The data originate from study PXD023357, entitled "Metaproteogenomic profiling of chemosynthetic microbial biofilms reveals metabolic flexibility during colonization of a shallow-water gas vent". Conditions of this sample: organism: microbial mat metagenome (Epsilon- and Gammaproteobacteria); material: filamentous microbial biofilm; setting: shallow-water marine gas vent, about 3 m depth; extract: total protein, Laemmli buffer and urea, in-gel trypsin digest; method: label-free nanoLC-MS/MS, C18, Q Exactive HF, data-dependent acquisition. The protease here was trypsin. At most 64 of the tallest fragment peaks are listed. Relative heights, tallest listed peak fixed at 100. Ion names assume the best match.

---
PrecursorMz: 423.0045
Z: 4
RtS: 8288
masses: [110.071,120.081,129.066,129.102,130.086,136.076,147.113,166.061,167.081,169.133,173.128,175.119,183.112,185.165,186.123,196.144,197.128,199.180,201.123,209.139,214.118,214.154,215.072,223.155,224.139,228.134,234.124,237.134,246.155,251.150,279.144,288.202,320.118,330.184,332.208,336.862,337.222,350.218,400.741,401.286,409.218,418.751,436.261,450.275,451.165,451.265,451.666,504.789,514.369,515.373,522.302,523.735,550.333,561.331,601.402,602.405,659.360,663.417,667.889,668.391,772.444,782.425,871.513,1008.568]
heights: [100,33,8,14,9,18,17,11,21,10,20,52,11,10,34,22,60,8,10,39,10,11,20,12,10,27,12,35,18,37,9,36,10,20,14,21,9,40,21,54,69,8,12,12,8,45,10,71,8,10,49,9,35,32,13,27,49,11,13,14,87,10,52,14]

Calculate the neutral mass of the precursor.
Using (m/z − 1.00728) × 4, the mass is 1687.989 Da.

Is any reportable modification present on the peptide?
None to report.

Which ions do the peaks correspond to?
y1 = 175.119, y2 = 246.155, y3 = 409.218, y4 = 522.302, y5 = 659.360, y5++ = 330.184, y6 = 772.444, y7 = 871.513, y7++ = 436.261, y8 = 1008.568, y8++ = 504.789, y8+++ = 336.862, y9++ = 561.331, y11++ = 667.889, b2-H2O = 224.139, b3-H2O = 337.222, b4-H2O = 451.265, b5-H2O = 550.333, b6-H2O = 663.417, b7-H2O++ = 400.741, b8-H2O++ = 450.275, a2 = 214.154, p-NH3++++ = 418.751, int(NV-CO) = 186.123, int(HV-CO) = 209.139, int(NV) = 214.118, int(LH-CO) = 223.155, int(LN) = 228.134, int(HV) = 237.134, int(LH) = 251.150, int(VLH) = 350.218, imm(H) = 110.071, imm(Y) = 136.076, y11++ 13C = 668.391

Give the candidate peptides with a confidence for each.
QLLNVLHVIHLYAR - 0.99

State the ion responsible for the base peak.
The peak at m/z 110.071 comes from imm(H), that is, the immonium ion of histidine.

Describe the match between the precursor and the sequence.
The m/z calculates to 423.0044, so the error is +0.2 ppm.

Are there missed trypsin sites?
Zero.